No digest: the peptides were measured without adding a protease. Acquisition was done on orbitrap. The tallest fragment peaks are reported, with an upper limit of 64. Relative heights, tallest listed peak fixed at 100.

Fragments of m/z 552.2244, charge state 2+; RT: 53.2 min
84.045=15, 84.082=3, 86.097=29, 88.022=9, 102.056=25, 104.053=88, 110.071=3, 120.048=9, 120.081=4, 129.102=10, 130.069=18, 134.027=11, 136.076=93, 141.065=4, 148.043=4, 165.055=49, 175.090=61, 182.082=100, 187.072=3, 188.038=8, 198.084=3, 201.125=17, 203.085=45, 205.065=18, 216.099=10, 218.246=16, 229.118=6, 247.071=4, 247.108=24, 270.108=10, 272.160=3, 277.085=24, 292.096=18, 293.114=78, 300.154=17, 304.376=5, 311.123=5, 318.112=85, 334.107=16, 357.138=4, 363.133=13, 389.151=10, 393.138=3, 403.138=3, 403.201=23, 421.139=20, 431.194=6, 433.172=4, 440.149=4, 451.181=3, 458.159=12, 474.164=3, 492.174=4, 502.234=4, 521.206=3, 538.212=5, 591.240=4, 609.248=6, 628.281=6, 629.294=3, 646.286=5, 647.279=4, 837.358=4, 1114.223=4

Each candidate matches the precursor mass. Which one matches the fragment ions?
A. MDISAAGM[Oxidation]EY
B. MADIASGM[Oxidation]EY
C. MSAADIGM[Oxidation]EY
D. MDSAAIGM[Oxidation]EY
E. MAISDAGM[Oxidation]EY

Answer B: MADIASGM[Oxidation]EY. The counts of b and y ions that match are 5 for A, 8 for B, 4 for C, 6 for D and 6 for E.

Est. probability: 0.99
Peak assignments: 84.05 is imm(E-H2O), 86.10 is imm(L/I), 102.06 is imm(E), 104.05 is imm(M), 136.08 is imm(Y), 175.09 is a2, 182.08 is y1, 187.07 is int AD, 201.13 is int DI-CO, 203.09 is b2, 205.07 is int GM[Oxidation], 216.10 is int ASG, 229.12 is int DI, 272.16 is int IAS, 277.09 is int M[Oxidation]E, 292.10 is int SGM[Oxidation], 293.11 is y2-H2O, 300.15 is int ADI, 311.12 is y2, 318.11 is b3, 334.11 is int GM[Oxidation]E, 363.13 is int ASGM[Oxidation], 403.20 is a4, 421.14 is int SGM[Oxidation]E, 431.19 is b4, 440.15 is y3-H2O, 451.18 is y4-CH4SO, 458.16 is y3, 502.23 is b5, 538.21 is y5-CH4SO, 609.25 is y6-CH4SO, 628.28 is b7-H2O, 646.29 is b7, 837.36 is y8-CH4SO